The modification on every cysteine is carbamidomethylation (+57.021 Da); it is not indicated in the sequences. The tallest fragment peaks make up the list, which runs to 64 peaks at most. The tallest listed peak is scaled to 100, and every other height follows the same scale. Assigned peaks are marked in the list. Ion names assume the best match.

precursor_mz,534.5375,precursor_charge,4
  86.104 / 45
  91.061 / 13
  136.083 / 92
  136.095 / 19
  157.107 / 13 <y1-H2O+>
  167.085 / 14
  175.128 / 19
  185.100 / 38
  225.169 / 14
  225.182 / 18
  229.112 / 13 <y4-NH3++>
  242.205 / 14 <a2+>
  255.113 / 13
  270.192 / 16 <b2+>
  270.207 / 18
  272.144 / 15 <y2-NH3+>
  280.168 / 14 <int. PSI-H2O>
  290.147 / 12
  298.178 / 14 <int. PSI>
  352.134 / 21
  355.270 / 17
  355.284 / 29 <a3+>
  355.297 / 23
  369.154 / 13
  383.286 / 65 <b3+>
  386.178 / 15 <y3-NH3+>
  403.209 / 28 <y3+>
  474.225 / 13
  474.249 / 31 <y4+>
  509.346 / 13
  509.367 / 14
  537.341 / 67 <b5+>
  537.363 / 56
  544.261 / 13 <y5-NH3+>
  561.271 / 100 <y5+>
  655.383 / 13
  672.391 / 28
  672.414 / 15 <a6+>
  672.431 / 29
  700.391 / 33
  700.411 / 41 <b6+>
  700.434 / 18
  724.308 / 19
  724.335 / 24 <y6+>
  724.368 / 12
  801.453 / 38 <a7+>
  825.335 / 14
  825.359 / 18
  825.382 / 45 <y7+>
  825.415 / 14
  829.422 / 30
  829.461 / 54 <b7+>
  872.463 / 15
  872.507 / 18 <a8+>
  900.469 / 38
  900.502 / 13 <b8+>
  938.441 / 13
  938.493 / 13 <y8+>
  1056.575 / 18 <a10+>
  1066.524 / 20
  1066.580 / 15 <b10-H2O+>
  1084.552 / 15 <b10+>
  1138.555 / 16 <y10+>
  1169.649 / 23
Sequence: RLIPGYEAPSILTYSANNR - 99%
PTMs: none; Chemical formula: C95H151N27O29; Calculated monoisotopic mass: 2134.1171 Da; Precursor error: +1.8 ppm; Bond coverage: 14 of 18; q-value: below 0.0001; Source protein: Glutamine synthetase (glnA, P94845); Location: 331-349; Precursor neutral mass: 2134.121 Da; Residues whose order the peaks leave open: R1-L2, P4-G5, N17-R19

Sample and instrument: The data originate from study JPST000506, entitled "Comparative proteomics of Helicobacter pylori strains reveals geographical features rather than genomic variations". The proteins underwent trypsin digestion.